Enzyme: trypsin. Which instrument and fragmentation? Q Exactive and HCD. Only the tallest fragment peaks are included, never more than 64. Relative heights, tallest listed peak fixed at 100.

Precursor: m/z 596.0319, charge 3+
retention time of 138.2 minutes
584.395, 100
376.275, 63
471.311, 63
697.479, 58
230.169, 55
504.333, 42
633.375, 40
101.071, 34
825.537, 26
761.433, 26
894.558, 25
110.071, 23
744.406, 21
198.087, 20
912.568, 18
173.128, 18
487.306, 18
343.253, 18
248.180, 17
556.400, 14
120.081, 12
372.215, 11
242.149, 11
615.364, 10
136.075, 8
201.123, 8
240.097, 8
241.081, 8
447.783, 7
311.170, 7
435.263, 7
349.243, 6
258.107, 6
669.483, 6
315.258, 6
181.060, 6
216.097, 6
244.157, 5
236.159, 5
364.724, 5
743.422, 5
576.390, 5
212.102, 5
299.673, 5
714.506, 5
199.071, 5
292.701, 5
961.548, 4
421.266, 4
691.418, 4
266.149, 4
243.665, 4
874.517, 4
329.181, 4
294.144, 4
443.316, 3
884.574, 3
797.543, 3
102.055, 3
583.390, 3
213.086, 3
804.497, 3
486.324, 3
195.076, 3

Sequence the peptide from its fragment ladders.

The precursor, m/z 596.0319 with charge state 3+, has neutral mass 1785.074 Da.

y series, C-terminal residue first, counted from water plus a proton (19.018):
y1 376.275: +357.257 = K(+229.16)
y2 504.333: +128.058 = Q
y3 633.375: +129.042 = E
y4 761.433: +128.058 = Q
y5 874.517: +113.084 = L/I
y6 961.548: +87.031 = S
MH+ minus the last y ion: 824.53 = an unread stretch

b series from the N-terminal end, starting value H+ (1.007):
b1 343.253: +342.246 = L/I with the terminal +229.16
b2 471.311: +128.058 = Q
b3 584.395: +113.084 = L/I
b4 697.479: +113.084 = L/I
b5 825.537: +128.058 = Q
b6 912.568: +87.031 = S

Answer: the peptide is (+229.16)-LQLLQSLQEQK(+229.16), with calculated mass 1785.077 Da. Note that the steps do not separate L from I.

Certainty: 99%
Fragment annotation: {"101.071": "immonium Q", "102.055": "immonium E", "173.128": "internal SL-CO", "198.087": "internal QS-H2O", "201.123": "internal SL", "216.097": "internal QS", "230.169": "intact tag", "240.097": "internal QE-H2O", "242.149": "internal QL", "244.157": "y2-NH3^2", "258.107": "internal QE", "311.170": "internal LQS-H2O", "315.258": "a1", "329.181": "internal LQS", "343.253": "b1", "372.215": "y4-H2O^2", "376.275": "y1", "443.316": "a2", "471.311": "b2", "486.324": "y2-H2O", "487.306": "y2-NH3", "504.333": "y2", "556.400": "a3", "584.395": "b3", "615.364": "y3-H2O", "633.375": "y3", "669.483": "a4", "697.479": "b4", "743.422": "y4-H2O", "744.406": "y4-NH3", "761.433": "y4", "797.543": "a5", "825.537": "b5", "874.517": "y5", "884.574": "a6", "894.558": "b6-H2O", "912.568": "b6", "961.548": "y6"}